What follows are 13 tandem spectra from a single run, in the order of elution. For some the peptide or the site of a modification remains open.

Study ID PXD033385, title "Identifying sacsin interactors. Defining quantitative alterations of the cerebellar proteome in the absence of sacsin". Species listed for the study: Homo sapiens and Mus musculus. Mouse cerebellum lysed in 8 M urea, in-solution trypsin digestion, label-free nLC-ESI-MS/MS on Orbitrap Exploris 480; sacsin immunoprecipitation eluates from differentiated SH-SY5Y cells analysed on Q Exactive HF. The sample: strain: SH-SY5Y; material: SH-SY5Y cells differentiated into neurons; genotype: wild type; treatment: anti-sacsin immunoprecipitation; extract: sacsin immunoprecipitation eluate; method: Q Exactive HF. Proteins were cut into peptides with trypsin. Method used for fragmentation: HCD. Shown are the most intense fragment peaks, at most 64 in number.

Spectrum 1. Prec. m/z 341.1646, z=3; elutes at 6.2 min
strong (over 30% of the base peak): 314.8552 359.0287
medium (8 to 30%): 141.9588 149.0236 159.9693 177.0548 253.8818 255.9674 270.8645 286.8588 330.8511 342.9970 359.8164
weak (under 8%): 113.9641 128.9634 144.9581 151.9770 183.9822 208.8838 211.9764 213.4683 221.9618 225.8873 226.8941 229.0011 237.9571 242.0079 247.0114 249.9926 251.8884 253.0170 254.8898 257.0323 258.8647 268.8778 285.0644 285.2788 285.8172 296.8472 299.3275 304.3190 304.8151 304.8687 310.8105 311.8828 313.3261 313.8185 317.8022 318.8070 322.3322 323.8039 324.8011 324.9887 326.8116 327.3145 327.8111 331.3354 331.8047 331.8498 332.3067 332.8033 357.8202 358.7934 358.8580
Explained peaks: -
Top hit: no reliable match

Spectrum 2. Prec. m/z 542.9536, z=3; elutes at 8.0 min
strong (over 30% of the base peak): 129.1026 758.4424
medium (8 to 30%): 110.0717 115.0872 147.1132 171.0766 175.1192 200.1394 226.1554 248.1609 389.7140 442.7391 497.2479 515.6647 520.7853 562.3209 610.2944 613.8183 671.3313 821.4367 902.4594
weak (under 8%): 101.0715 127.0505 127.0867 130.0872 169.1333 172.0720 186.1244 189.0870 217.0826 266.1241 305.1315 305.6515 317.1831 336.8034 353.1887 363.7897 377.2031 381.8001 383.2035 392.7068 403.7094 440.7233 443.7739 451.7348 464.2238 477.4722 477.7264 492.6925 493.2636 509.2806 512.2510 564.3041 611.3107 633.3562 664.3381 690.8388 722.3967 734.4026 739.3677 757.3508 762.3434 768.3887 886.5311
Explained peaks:
147.11 → y1 +K
377.20 → y3 +TE
562.32 → y5 +GK
633.36 → y6 +A
317.18 → y6++
734.40 → y7 +T
821.44 → y8 +S
509.28 → y10++ +PV
217.08 → b2 +TD
610.29 → b5 +KHQ
305.65 → b5++
403.71 → b7++ +PV
129.10 → y1-H2O
130.09 → y1-NH3
564.30 → y11-H2O++
464.22 → b4-H2O
189.09 → a2
101.07 → imm Q
110.07 → imm H
Top hit: TDKHQPVSTAGKTEK
How sure: 99%

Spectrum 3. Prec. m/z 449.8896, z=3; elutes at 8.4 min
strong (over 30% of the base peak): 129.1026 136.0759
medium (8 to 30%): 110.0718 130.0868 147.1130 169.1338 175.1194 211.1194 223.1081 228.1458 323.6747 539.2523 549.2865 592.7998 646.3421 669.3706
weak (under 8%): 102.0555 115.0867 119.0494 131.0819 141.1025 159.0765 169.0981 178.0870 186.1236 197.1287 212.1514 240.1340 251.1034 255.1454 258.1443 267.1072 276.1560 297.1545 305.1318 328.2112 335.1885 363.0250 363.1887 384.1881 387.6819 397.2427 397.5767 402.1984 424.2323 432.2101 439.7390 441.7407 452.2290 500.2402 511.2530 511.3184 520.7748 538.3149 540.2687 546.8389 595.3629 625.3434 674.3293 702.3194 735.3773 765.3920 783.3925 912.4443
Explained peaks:
147.11 → y1 +K
276.16 → y2 +E
363.19 → y3 +S
549.29 → y5 +VS
646.34 → y6 +P
323.67 → y6++
912.44 → y8 +EH
520.77 → y9++ +K
592.80 → y11++ +SG
251.10 → b2 +YS
702.32 → b6
129.10 → y1-H2O
130.09 → y1-NH3
258.14 → y2-H2O
432.21 → y4-H2O
765.39 → y7-H2O
223.11 → a2
674.33 → precursor++
169.13 → int. PV-CO
186.12 → int. GK
197.13 → int. PV
267.11 → int. EH
402.20 → int. SGKE
452.23 → int. GKEH
500.24 → int. PVSSE
102.06 → imm E
110.07 → imm H
136.08 → imm Y
Top hit: YSGKEHPVSSEK
How sure: 99%

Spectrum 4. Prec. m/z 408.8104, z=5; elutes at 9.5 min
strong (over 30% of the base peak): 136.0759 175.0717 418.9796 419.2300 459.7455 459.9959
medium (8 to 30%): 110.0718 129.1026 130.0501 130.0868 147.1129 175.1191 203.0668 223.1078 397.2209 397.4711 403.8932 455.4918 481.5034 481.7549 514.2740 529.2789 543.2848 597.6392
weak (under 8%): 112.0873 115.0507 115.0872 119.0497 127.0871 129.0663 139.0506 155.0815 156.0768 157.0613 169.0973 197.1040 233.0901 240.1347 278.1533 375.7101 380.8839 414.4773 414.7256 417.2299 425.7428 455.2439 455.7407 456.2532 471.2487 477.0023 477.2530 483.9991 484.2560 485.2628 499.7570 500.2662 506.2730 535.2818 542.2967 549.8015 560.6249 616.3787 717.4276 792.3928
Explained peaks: -
Top hit: unknown

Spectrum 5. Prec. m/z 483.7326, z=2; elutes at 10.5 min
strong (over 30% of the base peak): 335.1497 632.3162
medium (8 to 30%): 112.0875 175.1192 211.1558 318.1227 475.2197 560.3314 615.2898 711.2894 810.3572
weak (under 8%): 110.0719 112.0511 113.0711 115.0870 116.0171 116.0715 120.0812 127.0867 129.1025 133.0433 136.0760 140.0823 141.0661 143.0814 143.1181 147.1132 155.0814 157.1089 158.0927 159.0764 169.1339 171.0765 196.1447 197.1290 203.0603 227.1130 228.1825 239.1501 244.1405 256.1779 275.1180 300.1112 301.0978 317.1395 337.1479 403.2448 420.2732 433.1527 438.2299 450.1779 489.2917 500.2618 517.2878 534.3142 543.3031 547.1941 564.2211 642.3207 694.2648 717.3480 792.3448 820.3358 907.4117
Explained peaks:
175.12 → y1 +R
335.15 → y2 +C[+57.0215]
450.18 → y3 +D
564.22 → y4 +N
711.29 → y5 +F
810.36 → y6 +V
256.18 → b2 +RV
403.24 → b3 +F
517.29 → b4 +N
632.32 → b5 +D
792.34 → b6 +C[+57.0215]
157.11 → y1-H2O
158.09 → y1-NH3
317.14 → y2-H2O
318.12 → y2-NH3
433.15 → y3-NH3
547.19 → y4-NH3
694.26 → y5-NH3
239.15 → b2-NH3
500.26 → b4-NH3
615.29 → b5-NH3
228.18 → a2
489.29 → a4
475.22 → precursor-NH3++
112.09 → imm R-NH3
120.08 → imm F
133.04 → imm C(cam)
Top hit: RVFNDC[+57.0215]R
How sure: 99%

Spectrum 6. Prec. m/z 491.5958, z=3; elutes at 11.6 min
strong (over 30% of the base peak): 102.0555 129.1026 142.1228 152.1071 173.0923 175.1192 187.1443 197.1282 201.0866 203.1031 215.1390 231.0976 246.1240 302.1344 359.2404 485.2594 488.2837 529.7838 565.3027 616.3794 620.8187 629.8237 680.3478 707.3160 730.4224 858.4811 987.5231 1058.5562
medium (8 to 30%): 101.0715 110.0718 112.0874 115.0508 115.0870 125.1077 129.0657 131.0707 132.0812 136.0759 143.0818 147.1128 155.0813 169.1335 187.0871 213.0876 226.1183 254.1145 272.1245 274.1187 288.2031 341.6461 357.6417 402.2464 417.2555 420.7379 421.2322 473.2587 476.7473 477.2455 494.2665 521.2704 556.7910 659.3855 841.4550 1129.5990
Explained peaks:
175.12 → y1 +R
288.20 → y2 +I
359.24 → y3 +A
488.28 → y4 +E
616.38 → y5 +K
730.42 → y6 +N
858.48 → y7 +Q
987.52 → y8 +E
494.27 → y8++
1058.56 → y9 +A
529.78 → y9++
1129.60 → y10 +A
565.30 → y10++
629.82 → y11++ +E
680.35 → y12++ +T
215.14 → b2 +LT
841.46 → y7-NH3
420.74 → y7-H2O++
421.23 → y7-NH3++
485.26 → y8-H2O++
521.27 → y9-NH3++
556.79 → y10-NH3++
620.82 → y11-H2O++
197.13 → b2-H2O
187.14 → a2
115.09 → int. AA-CO
143.08 → int. AA
173.09 → int. EA-CO
201.09 → int. EA
203.10 → int. TE-CO
213.09 → int. TE-H2O
231.10 → int. TE
254.11 → int. EAA-H2O
272.12 → int. EAA
302.13 → int. TEA
101.07 → imm Q
102.06 → imm E
112.09 → imm R-NH3
Top hit: LTEAAEQNKEAIR
How sure: 99%

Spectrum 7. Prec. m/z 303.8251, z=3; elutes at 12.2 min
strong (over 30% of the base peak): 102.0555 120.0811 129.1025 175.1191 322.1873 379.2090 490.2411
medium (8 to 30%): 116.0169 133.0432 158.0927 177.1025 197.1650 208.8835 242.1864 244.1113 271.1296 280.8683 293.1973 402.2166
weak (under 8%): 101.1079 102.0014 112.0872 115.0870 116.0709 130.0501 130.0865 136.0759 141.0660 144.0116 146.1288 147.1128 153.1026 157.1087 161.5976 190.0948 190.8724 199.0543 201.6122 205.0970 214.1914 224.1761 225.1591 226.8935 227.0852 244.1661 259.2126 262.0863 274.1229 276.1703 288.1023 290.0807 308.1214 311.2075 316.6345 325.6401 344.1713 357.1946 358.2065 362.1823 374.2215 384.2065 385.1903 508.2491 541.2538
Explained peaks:
175.12 → y1 +R
322.19 → y2 +F
161.60 → y2++
379.21 → y3 +G
508.25 → y4 +E
242.19 → b2 +KI
402.22 → b3 +C[+57.0215]
201.61 → b3++
157.11 → y1-H2O
158.09 → y1-NH3
362.18 → y3-NH3
490.24 → y4-H2O
325.64 → y5-H2O++
224.18 → b2-H2O
225.16 → b2-NH3
384.21 → b3-H2O
385.19 → b3-NH3
101.11 → a1
214.19 → a2
374.22 → a3
177.10 → int. GF-CO
205.10 → int. GF
262.09 → int. C[+57.0215]E-CO
274.12 → int. IC[+57.0215]
290.08 → int. C[+57.0215]E
102.06 → imm E
112.09 → imm R-NH3
120.08 → imm F
133.04 → imm C(cam)
Top hit: KIC[+57.0215]EGFR
How sure: 99%

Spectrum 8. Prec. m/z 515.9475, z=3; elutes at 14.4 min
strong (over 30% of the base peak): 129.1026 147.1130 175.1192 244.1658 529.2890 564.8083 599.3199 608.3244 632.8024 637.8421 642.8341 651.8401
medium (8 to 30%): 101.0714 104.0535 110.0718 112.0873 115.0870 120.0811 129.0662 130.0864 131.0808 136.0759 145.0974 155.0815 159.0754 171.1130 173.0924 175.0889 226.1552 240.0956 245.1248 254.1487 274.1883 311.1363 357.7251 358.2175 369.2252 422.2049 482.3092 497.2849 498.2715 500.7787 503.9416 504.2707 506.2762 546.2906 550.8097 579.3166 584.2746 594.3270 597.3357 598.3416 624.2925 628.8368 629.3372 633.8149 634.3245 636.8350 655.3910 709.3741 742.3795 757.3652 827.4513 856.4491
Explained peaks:
147.11 → y1 +K
244.17 → y2 +P
546.29 → y6
500.78 → b7++
529.29 → b8++ +G
564.81 → b9++ +A
608.32 → b10++ +S
651.84 → b11++ +S
129.10 → y1-H2O
130.09 → y1-NH3
226.16 → y2-H2O
579.32 → b4-NH3
742.38 → b5-NH3
599.32 → b10-H2O++
642.83 → b11-H2O++
101.07 → imm Q
112.09 → imm R-NH3
136.08 → imm Y
Top hit: RRPWYIQGASSPK
How sure: 99%

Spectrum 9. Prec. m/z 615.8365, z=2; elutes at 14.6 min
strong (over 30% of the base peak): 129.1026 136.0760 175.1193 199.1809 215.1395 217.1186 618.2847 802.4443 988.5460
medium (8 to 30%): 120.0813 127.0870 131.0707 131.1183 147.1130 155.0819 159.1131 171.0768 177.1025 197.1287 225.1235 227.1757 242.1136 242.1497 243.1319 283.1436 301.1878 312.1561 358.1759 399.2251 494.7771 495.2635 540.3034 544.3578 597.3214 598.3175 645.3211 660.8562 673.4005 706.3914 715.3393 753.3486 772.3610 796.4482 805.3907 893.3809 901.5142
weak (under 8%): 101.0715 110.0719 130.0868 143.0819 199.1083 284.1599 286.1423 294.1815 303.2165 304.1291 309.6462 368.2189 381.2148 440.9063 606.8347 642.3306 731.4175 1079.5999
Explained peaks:
175.12 → y1 +R
303.22 → y2 +K
544.36 → y4 +QI
673.40 → y5 +E
802.44 → y6 +E
901.51 → y7 +V
988.55 → y8 +S
494.78 → y8++
243.13 → b2 +EL
225.12 → b2-H2O
312.16 → b3-H2O
215.14 → a2
606.83 → precursor-H2O++
101.07 → imm Q
Top hit: ELSVEEQIKR
How sure: 95%

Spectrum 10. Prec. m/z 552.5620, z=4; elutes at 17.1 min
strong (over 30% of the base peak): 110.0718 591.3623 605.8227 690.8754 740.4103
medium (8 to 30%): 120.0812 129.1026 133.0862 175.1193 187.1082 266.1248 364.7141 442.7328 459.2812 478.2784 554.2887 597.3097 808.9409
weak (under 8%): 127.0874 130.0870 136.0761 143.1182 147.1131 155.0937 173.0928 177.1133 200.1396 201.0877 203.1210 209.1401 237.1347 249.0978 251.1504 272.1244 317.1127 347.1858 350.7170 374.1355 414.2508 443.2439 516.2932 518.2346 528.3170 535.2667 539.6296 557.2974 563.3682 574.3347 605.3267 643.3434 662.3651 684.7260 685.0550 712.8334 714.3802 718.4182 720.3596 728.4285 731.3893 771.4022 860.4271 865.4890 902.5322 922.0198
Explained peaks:
175.12 → y1 +R
535.27 → y4 +LSC[+57.0215]
731.39 → y6 +PV
860.43 → y7 +E
557.30 → y9++ +PR
605.82 → y10++ +P
662.37 → y11++ +L
690.88 → y12++ +G
740.41 → y13++ +V
808.94 → y14++ +H
539.63 → y14+++
865.49 → y15++ +L
922.02 → y16++ +L
266.12 → b2 +HQ
478.28 → b4 +VL
591.36 → b5 +L
728.43 → b6 +H
364.71 → b6++
414.25 → b7++ +V
597.31 → y10-NH3++
249.10 → b2-NH3
347.19 → b3-H2O
574.33 → b5-NH3
563.37 → a5
209.14 → int. HV-CO
237.13 → int. HV
251.15 → int. LH
110.07 → imm H
Top hit: HQVLLHVGLPPREPVLSC[+57.0215]R
How sure: 99%

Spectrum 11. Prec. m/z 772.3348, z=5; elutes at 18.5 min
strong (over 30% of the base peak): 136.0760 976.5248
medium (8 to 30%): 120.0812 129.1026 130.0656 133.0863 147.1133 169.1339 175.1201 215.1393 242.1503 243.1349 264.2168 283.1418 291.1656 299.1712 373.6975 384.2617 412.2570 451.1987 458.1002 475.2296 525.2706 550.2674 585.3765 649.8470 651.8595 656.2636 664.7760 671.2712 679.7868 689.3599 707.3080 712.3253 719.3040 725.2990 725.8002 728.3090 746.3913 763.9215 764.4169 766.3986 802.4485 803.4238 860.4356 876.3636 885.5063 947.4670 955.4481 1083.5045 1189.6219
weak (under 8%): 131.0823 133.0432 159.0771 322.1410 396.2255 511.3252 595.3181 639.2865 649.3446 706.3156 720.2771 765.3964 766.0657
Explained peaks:
147.11 → y1 +K
291.17 → y3 +SG
451.20 → y4 +C[+57.0215]
550.27 → y5 +V
649.34 → y6 +V
746.39 → y7 +P
373.70 → y7++
860.44 → y9 +GG
947.47 → y10 +S
159.08 → b2 +SA
322.14 → b3 +Y
129.10 → y1-H2O
131.08 → a2
283.14 → int. PGQ
299.17 → int. GQI
396.23 → int. PGQI
120.08 → imm F
133.04 → imm C(cam)
136.08 → imm Y
Top hit: SAYPGQITSNM[+15.9949]FC[+57.0215]AGYLEGGKDSC[+57.0215]QGDSGGPVVC[+57.0215]SGK
How sure: 85%
Could also be: anything else (15%)

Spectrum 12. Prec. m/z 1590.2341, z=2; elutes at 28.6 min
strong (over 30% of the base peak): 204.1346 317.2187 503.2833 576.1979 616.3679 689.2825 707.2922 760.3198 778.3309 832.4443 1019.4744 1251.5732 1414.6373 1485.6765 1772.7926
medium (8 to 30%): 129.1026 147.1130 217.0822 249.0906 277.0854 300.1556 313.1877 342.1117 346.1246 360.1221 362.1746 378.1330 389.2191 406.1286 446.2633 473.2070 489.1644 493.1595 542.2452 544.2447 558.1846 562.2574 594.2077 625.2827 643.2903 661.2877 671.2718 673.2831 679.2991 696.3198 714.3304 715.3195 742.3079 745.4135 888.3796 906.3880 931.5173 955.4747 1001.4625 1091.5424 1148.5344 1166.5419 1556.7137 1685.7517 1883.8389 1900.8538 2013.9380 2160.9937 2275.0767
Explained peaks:
147.11 → y1 +K
204.13 → y2 +G
317.22 → y3 +L
446.26 → y4 +E
503.28 → y5 +G
616.37 → y6 +L
745.41 → y7 +E
832.44 → y8 +S
931.52 → y9 +V
1091.54 → y10 +C[+57.0215]
1251.57 → y11 +C[+57.0215]
1414.64 → y12 +Y
1485.68 → y13 +A
1556.71 → y14 +A
1685.75 → y15 +E
1772.79 → y16 +S
1900.85 → y17 +Q
2013.94 → y18 +L
2160.99 → y19 +F
217.08 → b2 +SE
346.12 → b3 +E
493.16 → b4 +M[+15.9949]
594.21 → b5 +T
707.29 → b6 +L
778.33 → b7 +A
906.39 → b8 +Q
1019.47 → b9 +L
1166.54 → b10 +F
129.10 → y1-H2O
576.20 → b5-H2O
643.29 → b6-CH4SO
689.28 → b6-H2O
714.33 → b7-CH4SO
760.32 → b7-H2O
888.38 → b8-H2O
955.47 → b9-CH4SO
1001.46 → b9-H2O
1148.53 → b10-H2O
679.30 → a6
249.09 → int. M[+15.9949]T
277.09 → int. EM[+15.9949]
300.16 → int. ELG
313.19 → int. LAQ
360.12 → int. EM[+15.9949]T-H2O
362.17 → int. M[+15.9949]TL
378.13 → int. EM[+15.9949]T
389.22 → int. QLF
406.13 → int. EEM[+15.9949]
Top hit: SEEM[+15.9949]TLAQLFLQSEAAYC[+57.0215]C[+57.0215]VSELGELGK
How sure: 99%

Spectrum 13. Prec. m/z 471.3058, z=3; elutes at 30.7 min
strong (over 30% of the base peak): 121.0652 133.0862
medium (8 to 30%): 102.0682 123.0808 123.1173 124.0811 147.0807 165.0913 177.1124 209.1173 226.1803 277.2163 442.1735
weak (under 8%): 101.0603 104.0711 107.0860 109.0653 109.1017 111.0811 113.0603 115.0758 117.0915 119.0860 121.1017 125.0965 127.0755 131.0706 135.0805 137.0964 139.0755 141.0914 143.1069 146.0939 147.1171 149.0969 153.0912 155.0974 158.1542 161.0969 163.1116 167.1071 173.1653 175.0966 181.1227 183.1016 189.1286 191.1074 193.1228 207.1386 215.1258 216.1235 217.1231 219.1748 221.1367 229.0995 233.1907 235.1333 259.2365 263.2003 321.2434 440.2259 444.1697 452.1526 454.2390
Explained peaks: -
Top hit: unidentified